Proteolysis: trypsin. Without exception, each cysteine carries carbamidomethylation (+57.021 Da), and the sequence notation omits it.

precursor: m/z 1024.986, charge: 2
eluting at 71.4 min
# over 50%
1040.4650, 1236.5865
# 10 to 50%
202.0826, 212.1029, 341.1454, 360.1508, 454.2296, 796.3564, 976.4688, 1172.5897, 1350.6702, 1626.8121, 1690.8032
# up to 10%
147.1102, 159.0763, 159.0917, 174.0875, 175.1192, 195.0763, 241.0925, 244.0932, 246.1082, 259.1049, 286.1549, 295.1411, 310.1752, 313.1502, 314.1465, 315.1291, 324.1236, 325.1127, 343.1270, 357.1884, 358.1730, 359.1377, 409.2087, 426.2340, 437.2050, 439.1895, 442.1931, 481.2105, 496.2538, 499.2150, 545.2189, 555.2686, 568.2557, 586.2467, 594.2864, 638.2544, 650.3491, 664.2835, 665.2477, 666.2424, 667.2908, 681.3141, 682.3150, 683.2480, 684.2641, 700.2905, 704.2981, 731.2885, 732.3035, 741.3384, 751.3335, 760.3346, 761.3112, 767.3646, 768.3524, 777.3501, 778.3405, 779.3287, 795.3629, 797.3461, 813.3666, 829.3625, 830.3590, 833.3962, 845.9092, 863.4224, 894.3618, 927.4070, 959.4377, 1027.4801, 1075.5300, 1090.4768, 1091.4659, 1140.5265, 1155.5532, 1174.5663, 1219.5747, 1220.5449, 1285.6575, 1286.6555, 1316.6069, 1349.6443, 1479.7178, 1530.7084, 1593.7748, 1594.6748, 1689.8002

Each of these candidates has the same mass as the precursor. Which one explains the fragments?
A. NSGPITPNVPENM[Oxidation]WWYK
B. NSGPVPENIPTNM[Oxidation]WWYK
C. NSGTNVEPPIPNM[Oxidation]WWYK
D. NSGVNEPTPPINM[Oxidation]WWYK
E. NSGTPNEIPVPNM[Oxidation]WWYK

NSGTPNEIPVPNM[Oxidation]WWYK, option E. Compare the matched b and y ions: 6 for A, 8 for B, 9 for C, 7 for D and 13 for E.

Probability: 0.99
Ions assigned:
147.1102  y1
310.1752  y2
496.2538  y3
829.3625  y5
1040.4650  y7
1236.5865  y9
1349.6443  y10
1689.8002  y13
202.0826  b2
259.1049  b3
360.1508  b4
700.2905  b7
813.3666  b8
976.4688  y7-64
1075.5300  y8-64
1172.5897  y9-64
1219.5747  y9-17
959.4377  y16-17(2+)
241.0925  b3-18
343.1270  b4-17
439.1895  b5-18
795.3629  b8-18
796.3564  b8-17
174.0875  a2
246.1082  int SGT
295.1411  int TPN-18
313.1502  int TPN
341.1454  int PNE
359.1377  int PNM[Oxidation]
442.1931  int TPNE
454.2296  int PNEI
545.2189  int PNM[Oxidation]W
650.3491  int PNEIPV
741.3384  int PVPNM[Oxidation]W
894.3618  int PNM[Oxidation]WWY
159.0917  imm W